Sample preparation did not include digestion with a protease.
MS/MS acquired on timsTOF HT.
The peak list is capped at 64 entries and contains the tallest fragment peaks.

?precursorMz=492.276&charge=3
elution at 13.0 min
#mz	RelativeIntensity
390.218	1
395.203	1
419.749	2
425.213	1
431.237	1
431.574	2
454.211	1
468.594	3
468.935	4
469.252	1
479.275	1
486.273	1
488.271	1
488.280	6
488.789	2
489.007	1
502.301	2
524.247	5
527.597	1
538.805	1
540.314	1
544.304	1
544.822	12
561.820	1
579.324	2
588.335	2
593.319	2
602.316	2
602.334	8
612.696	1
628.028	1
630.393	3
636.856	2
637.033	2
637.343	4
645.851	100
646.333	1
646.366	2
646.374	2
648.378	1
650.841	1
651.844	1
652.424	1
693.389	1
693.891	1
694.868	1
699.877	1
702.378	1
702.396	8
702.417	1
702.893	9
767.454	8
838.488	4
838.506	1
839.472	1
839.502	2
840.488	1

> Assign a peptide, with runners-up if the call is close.
1. ALSDLHAHKLRVD (high, 99%)

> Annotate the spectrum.
419.75 [y7++]; 468.59 [y12+++]; 479.28 [y8-H2O++]; 486.27 [parent-H2O+++]; 488.28 [y8++]; 502.30 [y4]; 544.82 [y9++]; 602.33 [y10++]; 630.39 [y5]; 637.34 [y11-NH3++]; 645.85 [y11++]; 693.39 [y12-H2O++]; 693.89 [y12-H2O++ isotope]; 702.40 [y12++]; 702.89 [y12++ isotope]; 767.45 [y6]; 838.49 [y7]